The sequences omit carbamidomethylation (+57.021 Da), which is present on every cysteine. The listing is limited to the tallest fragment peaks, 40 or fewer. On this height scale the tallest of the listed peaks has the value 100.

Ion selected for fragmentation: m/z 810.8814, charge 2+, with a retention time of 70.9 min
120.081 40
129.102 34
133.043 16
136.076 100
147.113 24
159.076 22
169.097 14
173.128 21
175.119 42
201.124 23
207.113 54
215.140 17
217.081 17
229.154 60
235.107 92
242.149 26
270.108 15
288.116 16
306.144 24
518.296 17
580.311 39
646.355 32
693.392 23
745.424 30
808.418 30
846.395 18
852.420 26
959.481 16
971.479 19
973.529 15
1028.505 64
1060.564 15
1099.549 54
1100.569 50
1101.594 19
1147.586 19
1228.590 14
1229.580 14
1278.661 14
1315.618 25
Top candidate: YAASEAGYDIGSAFAK (prob. 99%)
PTMs: none; Molecular formula: C73H105N17O25; Calculated mass: 1619.7468 Da; Precursor error: +0.9 ppm; Backbone bonds with an ion: 10 of 15; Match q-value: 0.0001; Protein match: Giardin subunit alpha-6 (Q4VPP5); Position in protein: 265-280; Taxon: Giardia intestinalis; Observed mass: 1619.748 Da
Ions assigned: 120.081 immonium F | 129.102 y1-H2O | 136.076 immonium Y | 147.113 y1 | 159.076 int AS | 201.124 y2-NH3 | 207.113 a2 | 217.081 int SE | 235.107 b2 | 306.144 b3 | 580.311 y6 | 693.392 y7 | 808.418 y8 | 971.479 y9 | 1028.505 y10 | 1099.549 y11 | 1228.590 y12 | 1315.618 y13

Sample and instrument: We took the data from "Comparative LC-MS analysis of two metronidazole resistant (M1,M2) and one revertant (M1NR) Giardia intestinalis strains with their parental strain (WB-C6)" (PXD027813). The sample material stems from Giardia lamblia ATCC 50803. The sample: material: trophozoite cells; medium: TYI-S-33; strain: WB-C6; genotype: parental, metronidazole sensitive. Digest: trypsin. Instrument: Q Exactive Plus (fragmentation by HCD).